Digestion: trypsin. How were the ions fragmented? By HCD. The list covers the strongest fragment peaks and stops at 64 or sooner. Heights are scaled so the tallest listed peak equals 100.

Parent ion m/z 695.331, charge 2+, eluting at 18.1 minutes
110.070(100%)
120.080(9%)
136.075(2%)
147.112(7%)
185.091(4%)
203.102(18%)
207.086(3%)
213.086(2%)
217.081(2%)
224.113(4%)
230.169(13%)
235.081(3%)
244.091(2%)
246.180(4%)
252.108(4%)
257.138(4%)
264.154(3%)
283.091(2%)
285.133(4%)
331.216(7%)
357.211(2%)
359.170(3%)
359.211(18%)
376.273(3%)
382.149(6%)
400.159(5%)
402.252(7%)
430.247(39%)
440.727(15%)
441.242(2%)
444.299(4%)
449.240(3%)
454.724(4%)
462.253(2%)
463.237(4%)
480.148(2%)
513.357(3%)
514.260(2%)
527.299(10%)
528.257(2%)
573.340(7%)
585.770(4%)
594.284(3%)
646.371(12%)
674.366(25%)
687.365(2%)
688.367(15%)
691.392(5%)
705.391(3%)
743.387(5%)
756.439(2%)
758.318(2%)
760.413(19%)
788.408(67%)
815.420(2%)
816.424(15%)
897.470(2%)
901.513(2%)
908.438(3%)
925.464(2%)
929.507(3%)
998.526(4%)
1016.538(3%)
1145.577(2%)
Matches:
#1 [TMT6plex]-EAPFNHFDPS (0.98)
Modified residues: a TMT 6/10/11-plex tag on the N-terminus | Share of listed intensity explained: 74% | Backbone bonds with an ion: 7 of 9 | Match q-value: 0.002 | Measured neutral mass: 1388.647 Da
Fragment annotation:
* 110.070 = immonium H
* 120.080 = immonium F
* 185.091 = y2-H2O
* 203.102 = y2
* 213.086 = int DP
* 224.113 = int NH-CO
* 230.169 = cleaved tag
* 252.108 = int NH
* 257.138 = int HF-CO
* 285.133 = int HF
* 331.216 = a1
* 359.170 = int PFN
* 359.211 = b1
* 400.159 = int HFD
* 402.252 = a2
* 430.247 = b2
* 454.724 = b6-NH3++
* 463.237 = b6++
* 527.299 = b3
* 528.257 = b7-NH3++
* 585.770 = b8-NH3++
* 594.284 = b8++
* 646.371 = a4
* 674.366 = b4
* 758.318 = int PFNHFD
* 760.413 = a5
* 788.408 = b5
* 897.470 = a6
* 908.438 = b6-NH3
* 925.464 = b6